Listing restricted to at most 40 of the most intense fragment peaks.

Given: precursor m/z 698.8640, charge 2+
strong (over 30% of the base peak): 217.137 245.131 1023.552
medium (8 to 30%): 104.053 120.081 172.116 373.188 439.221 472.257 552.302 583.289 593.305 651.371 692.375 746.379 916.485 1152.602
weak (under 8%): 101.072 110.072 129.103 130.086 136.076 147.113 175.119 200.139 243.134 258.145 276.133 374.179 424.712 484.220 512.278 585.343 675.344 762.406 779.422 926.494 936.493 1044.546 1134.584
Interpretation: MIEPFQVLYEK
Assignment confidence: very strong
PTMs: none | Formula: C66H101N13O18S | Precursor neutral mass: 1395.713 Da | Order not fixed by the main ion series: M1-I2, Y9-E10
Peak labels:
101.072  immonium Q
104.053  immonium M
120.081  immonium F
129.103  y1-H2O
130.086  y1-NH3
136.076  immonium Y
147.113  y1
217.137  a2
243.134  IE internal
245.131  b2
258.145  y2-H2O
276.133  FQ internal
373.188  PFQ internal
374.179  b3
439.221  y3
472.257  PFQV internal
512.278  y8++
552.302  y4
585.343  PFQVL internal
651.371  y5
762.406  y6-NH3
779.422  y6
926.494  y7
1023.552  y8
1134.584  y9-H2O
1152.602  y9

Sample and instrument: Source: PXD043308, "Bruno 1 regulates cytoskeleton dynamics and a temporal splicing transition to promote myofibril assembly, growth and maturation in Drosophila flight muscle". Organism of origin: Drosophila melanogaster. The digest was prepared with trypsin. MS instrument: Q Exactive HF | fragmentation: HCD.